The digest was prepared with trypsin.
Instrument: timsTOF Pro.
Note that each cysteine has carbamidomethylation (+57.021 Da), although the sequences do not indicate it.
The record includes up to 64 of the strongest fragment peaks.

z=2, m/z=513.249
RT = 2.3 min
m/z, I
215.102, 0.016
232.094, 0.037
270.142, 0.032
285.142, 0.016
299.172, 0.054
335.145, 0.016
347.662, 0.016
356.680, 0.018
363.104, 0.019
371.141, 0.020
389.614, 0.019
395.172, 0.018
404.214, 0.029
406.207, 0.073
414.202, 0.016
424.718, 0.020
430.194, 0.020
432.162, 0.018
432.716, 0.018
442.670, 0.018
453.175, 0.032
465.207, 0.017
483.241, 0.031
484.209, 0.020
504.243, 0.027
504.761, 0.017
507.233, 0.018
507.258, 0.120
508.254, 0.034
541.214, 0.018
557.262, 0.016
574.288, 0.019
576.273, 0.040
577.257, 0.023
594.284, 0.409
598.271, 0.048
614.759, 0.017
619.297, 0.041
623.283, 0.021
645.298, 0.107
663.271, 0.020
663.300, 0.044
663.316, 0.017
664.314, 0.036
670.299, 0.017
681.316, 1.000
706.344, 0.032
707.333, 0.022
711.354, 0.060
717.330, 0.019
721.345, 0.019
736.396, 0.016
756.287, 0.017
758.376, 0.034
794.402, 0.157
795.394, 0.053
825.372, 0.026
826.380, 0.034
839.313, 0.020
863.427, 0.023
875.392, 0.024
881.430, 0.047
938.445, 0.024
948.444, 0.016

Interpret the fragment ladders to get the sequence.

Charge 2+ and m/z 513.249 put the neutral mass of the precursor at 1024.483 Da.

The y series goes from the C-terminus, and its starting value is water plus a proton (19.018):
y ion 406.207: +387.189 = a stretch that the mass alone does not identify
y ion 507.258: +101.051 = T
y ion 594.284: +87.026 = S
y ion 681.316: +87.032 = S
y ion 794.402: +113.086 = L/I
y ion 881.430: +87.028 = S
y ion 938.445: +57.015 = G
Subtracting the last y ion from MH+: 87.05 = S

b series read N-terminus first; origin at a proton (1.007):
b ion 232.094: +231.087 = a gap that could be A + C(+57.02)
b ion 707.333: +475.239 = a stretch that the mass alone does not identify
From the final b ion to the full peptide (MH+, water subtracted): 300.15 = a stretch that the mass alone does not identify

The complement of y 406.207 lies 87.04 from b 707.333: S

Putting the steps together: SGSLSSTS[300.15]. This is not a full sequence. Leu and Ile weigh the same, so both are written L.

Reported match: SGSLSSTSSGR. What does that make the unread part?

300.15: SGR, 300.155 by calculation
The whole peptide comes to 1024.479 Da, against 1024.483 measured.

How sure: 99%
Explained peaks:
m/z 232.094: b(3)
m/z 406.207: y(4)
m/z 414.202: b(5)-H2O
m/z 504.243: p-H2O^2
m/z 507.258: y(5)
m/z 576.273: y(6)-H2O
m/z 577.257: y(6)-NH3
m/z 594.284: y(6)
m/z 663.300: y(7)-H2O
m/z 681.316: y(7)
m/z 707.333: b(8)
m/z 794.402: y(8)
m/z 863.427: y(9)-H2O
m/z 881.430: y(9)
m/z 938.445: y(10)
Looks chimeric with: EADLDGNHR (2+, m/z 513.74): y(4) 483.241, y(5) 598.271, y(6) 711.354, y(7) 826.380